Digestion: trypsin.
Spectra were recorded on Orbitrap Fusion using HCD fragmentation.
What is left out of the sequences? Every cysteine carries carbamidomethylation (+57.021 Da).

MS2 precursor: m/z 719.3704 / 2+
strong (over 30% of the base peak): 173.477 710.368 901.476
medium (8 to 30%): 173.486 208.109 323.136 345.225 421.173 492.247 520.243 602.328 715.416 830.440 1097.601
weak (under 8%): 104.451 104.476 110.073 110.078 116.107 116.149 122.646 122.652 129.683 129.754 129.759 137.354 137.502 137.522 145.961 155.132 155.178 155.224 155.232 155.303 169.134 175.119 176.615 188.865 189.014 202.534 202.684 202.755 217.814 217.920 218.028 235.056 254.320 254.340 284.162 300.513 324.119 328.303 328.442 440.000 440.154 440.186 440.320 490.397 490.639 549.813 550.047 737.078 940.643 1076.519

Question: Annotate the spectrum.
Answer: 710.368 = precursor-H2O++; 901.476 = y9; 1097.601 = y11; 602.328 = y6; 715.416 = y7; 830.440 = y8; 520.243 = b5-NH3; 345.225 = y3; 323.136 = b3-H2O; 208.109 = b2-H2O; 421.173 = b4-NH3; 175.119 = y1; 324.119 = b3-NH3

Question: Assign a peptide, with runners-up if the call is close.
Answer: QPDPVADIAADGLR - confident